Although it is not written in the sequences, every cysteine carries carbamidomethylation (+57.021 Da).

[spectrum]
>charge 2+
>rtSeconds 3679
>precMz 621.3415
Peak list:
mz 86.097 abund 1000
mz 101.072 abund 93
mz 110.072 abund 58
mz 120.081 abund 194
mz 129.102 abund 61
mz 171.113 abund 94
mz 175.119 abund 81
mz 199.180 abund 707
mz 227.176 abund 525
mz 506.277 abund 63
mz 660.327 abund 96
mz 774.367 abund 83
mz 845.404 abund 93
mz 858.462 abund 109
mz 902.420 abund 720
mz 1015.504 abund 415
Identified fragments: imm. L/I (86.097), internal-LG (171.113), y1 (175.119), a2 (199.180), b2 (227.176), y6 (660.327), y7 (774.367), y8 (845.404), y9 (902.420), y10 (1015.504)
Hits: {"LLLGANANWGGR": "99%"}
Monoisotopic mass: 1240.6677 Da
Error: +0.6 ppm
Cleavages seen: 6 of 11
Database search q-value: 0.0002
Order taken from the database: A7-G11

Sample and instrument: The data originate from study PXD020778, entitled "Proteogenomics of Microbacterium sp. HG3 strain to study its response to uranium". The sample comes from Microbacterium sp. The sample: strain: HG3. The digest was prepared with trypsin. Instrument used: Q Exactive HF.